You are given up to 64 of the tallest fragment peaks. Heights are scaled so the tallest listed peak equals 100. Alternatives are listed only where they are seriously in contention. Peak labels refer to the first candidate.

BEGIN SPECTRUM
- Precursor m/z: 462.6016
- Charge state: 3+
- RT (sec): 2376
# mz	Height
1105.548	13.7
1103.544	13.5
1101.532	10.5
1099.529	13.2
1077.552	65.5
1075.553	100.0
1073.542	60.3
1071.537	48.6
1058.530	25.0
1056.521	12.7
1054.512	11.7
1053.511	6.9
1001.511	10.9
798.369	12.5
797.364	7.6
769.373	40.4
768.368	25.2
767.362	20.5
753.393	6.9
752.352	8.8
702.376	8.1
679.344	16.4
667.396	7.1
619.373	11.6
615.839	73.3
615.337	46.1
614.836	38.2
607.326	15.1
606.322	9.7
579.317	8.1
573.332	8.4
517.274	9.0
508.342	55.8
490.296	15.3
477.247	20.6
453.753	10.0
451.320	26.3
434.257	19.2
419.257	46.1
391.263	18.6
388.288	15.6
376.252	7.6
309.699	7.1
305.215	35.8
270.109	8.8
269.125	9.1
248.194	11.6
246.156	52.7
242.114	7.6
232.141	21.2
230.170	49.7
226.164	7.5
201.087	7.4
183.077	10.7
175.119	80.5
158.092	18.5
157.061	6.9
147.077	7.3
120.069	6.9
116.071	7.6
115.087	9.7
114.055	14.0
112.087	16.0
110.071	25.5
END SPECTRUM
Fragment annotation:
451.320 y1
226.164 y1(2+)
508.342 y2
419.257 b1
246.156 y2-NH3(2+)
391.263 a1
305.215 intact tag
Proposed peptides:
#1 (tmtpro)-NSSGDIGK(tmtpro) (moderate)
Measured neutral mass: 1384.783 Da

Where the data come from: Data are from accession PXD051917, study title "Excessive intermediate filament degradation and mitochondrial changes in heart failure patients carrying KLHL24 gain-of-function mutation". The specimen is from Homo sapiens. Cleavage enzyme: trypsin. Fragmentation was carried out by HCD, with Orbitrap Exploris 480 as the instrument.